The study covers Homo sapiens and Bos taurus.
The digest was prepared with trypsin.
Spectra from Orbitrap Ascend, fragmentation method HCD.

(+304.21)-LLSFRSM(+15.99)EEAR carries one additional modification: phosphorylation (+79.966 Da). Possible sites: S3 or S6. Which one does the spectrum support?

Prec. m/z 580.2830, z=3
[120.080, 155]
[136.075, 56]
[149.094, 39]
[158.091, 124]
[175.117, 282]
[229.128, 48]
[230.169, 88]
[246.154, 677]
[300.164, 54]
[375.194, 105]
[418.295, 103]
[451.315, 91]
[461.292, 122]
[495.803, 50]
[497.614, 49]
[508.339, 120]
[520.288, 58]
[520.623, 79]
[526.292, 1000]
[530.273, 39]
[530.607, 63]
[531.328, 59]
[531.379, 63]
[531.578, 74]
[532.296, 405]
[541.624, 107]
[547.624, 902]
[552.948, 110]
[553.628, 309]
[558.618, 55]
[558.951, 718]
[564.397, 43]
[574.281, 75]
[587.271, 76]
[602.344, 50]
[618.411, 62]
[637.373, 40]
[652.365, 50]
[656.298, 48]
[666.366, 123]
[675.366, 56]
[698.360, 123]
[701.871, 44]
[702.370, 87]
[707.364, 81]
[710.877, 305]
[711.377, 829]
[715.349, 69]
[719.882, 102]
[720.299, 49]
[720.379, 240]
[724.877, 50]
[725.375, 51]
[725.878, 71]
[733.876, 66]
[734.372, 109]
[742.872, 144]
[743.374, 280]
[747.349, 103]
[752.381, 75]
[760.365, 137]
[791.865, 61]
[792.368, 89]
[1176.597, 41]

Answer: S6 ((+304.21)-LLSFRS(+79.97)M(+15.99)EEAR). On the basis of b5++ at 461.292 and b3 at 618.411, the site that fits is S6, not S3.

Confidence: 0.99
Identified fragments:
- 175.117: y1 +R
- 246.154: y2 +A
- 375.194: y3 +E
- 418.295: b1 +(+304.21)-L
- 531.379: b2 +L
- 618.411: b3 +S
- 461.292: b5++ +FR
- 747.349: b9++
- 158.091: y1-NH3
- 229.128: y2-NH3
- 587.271: y5-CH4SO
- 720.299: y6-H3PO4
- 495.803: b6-H3PO4++
- 698.360: b9-H3PO4++
- 733.876: b10-H3PO4++
- 547.624: parent-H3PO4+++
- 558.951: parent-CH4SO+++
- 574.281: parent-H2O+++
- 120.080: imm(F)
- 734.372: b10-H3PO4++ isotope